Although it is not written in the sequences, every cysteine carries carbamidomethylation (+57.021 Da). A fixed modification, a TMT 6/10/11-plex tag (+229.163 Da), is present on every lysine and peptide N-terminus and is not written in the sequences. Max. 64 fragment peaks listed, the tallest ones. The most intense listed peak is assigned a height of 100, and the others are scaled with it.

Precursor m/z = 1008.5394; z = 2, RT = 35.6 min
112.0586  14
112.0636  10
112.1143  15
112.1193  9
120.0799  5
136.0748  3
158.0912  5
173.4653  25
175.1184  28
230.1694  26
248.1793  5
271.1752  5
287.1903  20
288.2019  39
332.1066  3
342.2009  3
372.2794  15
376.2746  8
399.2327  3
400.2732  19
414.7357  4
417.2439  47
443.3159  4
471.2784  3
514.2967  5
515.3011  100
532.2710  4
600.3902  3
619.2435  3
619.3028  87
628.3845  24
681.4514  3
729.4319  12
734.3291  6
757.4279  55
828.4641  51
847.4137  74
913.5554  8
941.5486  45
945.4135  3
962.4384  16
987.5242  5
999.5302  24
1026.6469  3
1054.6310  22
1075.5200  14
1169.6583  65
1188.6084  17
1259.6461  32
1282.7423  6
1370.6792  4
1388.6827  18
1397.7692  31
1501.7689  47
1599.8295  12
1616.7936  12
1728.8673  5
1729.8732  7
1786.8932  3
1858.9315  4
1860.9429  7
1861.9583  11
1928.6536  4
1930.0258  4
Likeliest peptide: GIDLEALLDLDSDELR
Confidence: firm
Mods: only the fixed ones | Mass error: +0.8 ppm | Matched intensity: 87% | Backbone bonds with an ion: 15 of 15 | Protein match: 40S ribosomal protein s15-like protein (CTHT_0009120, G0S084) | Protein positions: 27-42 | Organism: Chaetomium thermophilum | Observed mass: 2015.064 Da | Order taken from the database: none
Peak identities:
y1	175.1184
y2	288.2019
y3	417.2439
y4	532.2710
y5	619.3028
y6	734.3291
y7	847.4137
y8	962.4384
y9	1075.5200
y10	1188.6084
y11	1259.6461
y12	1388.6827
y13	1501.7689
y14	1616.7936
y15	1729.8732
b1	287.1903
b2	400.2732
b3	515.3011
b4	628.3845
b5	757.4279
b6	828.4641
b7	941.5486
b8	1054.6310
b9	1169.6583
b10	1282.7423
b11	1397.7692
b13	1599.8295
b14	1728.8673
y1-NH3	158.0912
y2-NH3	271.1752
y3-H2O	399.2327
y8-NH3	945.4135
y12-H2O	1370.6792
a2	372.2794
a4	600.3902
a5	729.4319
a7	913.5554
p-H2O(2+)	999.5302
internal SDE	332.1066
internal IDL	342.2009
cleaved tag	230.1694

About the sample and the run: Organism: Thermochaetoides thermophila. Experimental condition: strain: CGMCC 3.17990; material: mycelium; medium: CCM medium; time: 3 days growth; temperature: 30, 50 and 55 °C mixed in one TMT set; fraction: 5. The protease used was trypsin. Instrument: Q Exactive Plus (fragmentation by HCD).